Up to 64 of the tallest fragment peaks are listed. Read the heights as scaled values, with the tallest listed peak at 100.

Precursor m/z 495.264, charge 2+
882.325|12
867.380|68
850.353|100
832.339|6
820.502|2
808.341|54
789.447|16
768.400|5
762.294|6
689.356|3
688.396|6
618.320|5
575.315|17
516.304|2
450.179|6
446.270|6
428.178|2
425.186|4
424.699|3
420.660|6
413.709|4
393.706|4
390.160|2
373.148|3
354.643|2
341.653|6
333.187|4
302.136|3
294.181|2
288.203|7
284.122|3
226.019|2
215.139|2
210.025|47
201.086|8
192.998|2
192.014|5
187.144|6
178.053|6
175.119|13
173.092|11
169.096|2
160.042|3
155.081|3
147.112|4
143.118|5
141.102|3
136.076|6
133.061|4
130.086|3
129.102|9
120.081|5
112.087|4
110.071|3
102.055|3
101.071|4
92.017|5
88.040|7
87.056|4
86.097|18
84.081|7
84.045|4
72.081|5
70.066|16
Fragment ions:
175.12 y1 +R
333.19 y3 +SA
446.27 y4 +I
575.32 y5 +E
688.40 y6 +L
789.45 y7 +T
201.09 b2 +AE
302.14 b3 +T
284.12 b3-H2O
173.09 a2
84.05 E-H2O immonium
86.10 L/I immonium
102.06 E immonium
112.09 R-NH3 immonium
Best hit: AETLEISAR (confidence 0.90)
Mods: none
Molecular formula: C41H72N12O16
Calculated monoisotopic mass: 988.5189 Da
Matched intensity: 19%
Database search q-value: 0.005
Observed mass: 988.513 Da
Order not shown by the fragments: A1-E2, S7-A8

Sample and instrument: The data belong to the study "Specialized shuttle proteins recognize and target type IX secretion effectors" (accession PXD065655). The sample was taken from Flavobacterium johnsoniae. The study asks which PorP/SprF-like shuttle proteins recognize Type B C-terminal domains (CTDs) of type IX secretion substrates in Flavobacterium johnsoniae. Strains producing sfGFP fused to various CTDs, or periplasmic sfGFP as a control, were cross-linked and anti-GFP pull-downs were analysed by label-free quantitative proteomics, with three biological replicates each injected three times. Sample details: strain: CJ1827 (streptomycin-resistant derivative of ATCC 17061); material: cell lysate; medium: Casitone Yeast Extract (CYE); extract: anti-GFP co-immunoprecipitation after DSSO cross-linking. enzyme=trypsin. Run on Q Exactive Plus. Fragments with a clear isotope pattern were recalculated as singly charged ions.